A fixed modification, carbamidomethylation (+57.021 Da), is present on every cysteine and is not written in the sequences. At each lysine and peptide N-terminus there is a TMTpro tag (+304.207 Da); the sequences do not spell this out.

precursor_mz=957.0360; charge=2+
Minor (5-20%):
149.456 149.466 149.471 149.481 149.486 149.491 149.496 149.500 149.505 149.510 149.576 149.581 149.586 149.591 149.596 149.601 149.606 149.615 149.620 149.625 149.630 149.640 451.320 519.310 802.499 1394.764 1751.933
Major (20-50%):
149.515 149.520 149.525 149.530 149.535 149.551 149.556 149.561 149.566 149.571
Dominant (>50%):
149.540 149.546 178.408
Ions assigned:
  451.32 y1
  1394.76 y10
  519.31 b2
  802.50 b5
Putative peptide: VDGILSNCGIEK
Conf.: very likely
Mods: only the fixed ones
Chemical formula: C70[13C]14H143N17[15N]4O26S
Intensity explained: 3%
Bonds covered: 3 of 11
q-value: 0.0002
Precursor neutral mass: 1912.057 Da
Residues the ladder does not order: V1-D2, G3-L5, S6-E11

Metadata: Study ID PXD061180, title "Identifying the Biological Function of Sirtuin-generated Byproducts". In terms of species, the sample is from Homo sapiens. Recorded for this sample: strain: HCT116; material: cell lysate; extract: soluble fraction after 48-58 °C heat gradient; multiplexed treatments: water control, O-acetyl-ADP-ribose, ADP-ribose, nicotinamide, NAD, AMP (1 mM each). The protease used was trypsin. The mass spectrometer used was Orbitrap Fusion Lumos, with HCD as the fragmentation method.